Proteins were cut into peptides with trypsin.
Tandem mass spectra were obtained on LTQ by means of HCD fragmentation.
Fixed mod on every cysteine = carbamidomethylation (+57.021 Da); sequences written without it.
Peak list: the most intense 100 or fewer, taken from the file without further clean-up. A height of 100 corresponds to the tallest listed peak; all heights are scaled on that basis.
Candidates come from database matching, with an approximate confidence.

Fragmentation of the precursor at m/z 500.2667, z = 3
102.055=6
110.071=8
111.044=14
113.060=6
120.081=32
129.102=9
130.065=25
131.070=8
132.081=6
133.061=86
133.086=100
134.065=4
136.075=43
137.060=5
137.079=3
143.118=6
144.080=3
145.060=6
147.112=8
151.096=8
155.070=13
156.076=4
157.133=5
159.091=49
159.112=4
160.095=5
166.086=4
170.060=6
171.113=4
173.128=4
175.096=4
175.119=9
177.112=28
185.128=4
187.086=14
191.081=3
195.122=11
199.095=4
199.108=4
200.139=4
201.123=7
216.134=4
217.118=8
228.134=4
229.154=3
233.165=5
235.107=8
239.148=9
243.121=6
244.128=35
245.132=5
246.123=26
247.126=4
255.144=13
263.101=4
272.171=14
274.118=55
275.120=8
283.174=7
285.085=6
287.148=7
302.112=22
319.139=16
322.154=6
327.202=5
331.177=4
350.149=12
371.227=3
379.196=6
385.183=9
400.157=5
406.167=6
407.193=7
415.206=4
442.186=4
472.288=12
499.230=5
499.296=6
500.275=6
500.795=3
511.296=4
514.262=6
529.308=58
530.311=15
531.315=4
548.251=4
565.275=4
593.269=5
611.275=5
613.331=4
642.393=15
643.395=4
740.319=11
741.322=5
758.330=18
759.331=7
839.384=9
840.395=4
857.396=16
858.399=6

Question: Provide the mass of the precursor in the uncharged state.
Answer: From (m/z − 1.00728) × 3 we get 1497.778 Da.

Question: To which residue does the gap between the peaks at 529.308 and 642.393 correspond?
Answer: The spacing comes out at 113.085. That corresponds to leucine or isoleucine (L/I), residue mass 113.084.

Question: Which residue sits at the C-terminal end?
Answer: Arginine, written R.

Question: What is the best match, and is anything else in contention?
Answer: EDLRDEVLGSIPR, 99%

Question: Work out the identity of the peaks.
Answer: 102.055 (a(1)+), 175.119 (y(1)+), 228.134 (y(4)-NH3++), 255.144 (y(2)-NH3+), 272.171 (y(2)+), 472.288 (y(4)+), 511.296 (y(5)-H2O+), 514.262 (b(4)+), 529.308 (y(5)+), 530.311 (y(5)+ isotope), 531.315 (y(5)+ 2nd isotope), 611.275 (b(5)-H2O+), 642.393 (y(6)+), 643.395 (y(6)+ isotope), 740.319 (b(6)-H2O+), 741.322 (b(6)-H2O+ isotope), 758.330 (b(6)+), 759.331 (b(6)+ isotope), 839.384 (b(7)-H2O+), 840.395 (b(7)-H2O+ isotope), 857.396 (b(7)+), 858.399 (b(7)+ isotope)